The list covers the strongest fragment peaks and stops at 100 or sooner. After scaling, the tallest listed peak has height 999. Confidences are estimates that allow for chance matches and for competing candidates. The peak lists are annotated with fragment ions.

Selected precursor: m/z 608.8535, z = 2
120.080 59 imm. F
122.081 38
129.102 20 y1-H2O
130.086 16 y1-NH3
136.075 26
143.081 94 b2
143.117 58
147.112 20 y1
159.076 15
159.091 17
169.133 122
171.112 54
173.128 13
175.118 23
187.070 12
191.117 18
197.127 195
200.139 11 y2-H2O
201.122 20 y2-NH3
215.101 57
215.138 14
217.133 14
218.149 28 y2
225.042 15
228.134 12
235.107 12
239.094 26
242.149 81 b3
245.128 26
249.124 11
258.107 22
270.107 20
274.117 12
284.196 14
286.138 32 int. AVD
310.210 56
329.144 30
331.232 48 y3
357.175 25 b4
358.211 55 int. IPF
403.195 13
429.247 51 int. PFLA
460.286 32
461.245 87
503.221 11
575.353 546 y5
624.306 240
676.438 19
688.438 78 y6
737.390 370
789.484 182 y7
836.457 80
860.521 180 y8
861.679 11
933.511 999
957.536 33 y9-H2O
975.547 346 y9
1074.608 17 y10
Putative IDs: {"AAVDATIPFLAK": "90%"}
Chemical formula: C57H93N13O16 | Monoisotopic mass: 1215.6863 Da | Precursor mass error: +5.0 ppm | Share of listed intensity explained: 41% | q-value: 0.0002 | Observed mass: 1215.692 Da | Order taken from the database: P8-F9

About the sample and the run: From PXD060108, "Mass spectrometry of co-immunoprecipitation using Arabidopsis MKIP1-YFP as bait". The sample was prepared from Arabidopsis thaliana. Conditions of this sample: strain: Col-0; extract: anti-YFP co-immunoprecipitate. The digestion used trypsin. These spectra were measured on Q Exactive. Fragments with a clear isotope pattern were recalculated as singly charged ions.